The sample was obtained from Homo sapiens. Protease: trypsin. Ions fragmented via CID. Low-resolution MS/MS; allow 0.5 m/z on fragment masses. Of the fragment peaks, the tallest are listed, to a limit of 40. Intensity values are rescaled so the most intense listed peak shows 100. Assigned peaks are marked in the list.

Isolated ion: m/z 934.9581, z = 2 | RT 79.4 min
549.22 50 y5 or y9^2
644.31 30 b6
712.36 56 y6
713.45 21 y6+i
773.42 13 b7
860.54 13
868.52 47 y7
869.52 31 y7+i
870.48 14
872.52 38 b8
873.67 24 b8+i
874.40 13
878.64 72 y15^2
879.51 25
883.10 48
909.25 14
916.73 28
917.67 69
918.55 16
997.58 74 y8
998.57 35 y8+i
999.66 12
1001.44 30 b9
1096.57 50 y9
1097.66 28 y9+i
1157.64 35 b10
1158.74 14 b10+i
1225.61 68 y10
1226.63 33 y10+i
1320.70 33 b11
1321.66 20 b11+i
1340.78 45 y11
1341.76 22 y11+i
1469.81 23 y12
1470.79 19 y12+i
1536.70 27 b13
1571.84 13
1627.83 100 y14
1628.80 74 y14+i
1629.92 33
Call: LKGTEDEVEK[Formyl]YSESVK 0.90
Modified residues: formylation on K10
Calculated mass: 1867.9051 Da
Precursor error: -1.8 ppm
Cleavages seen: 11 of 15
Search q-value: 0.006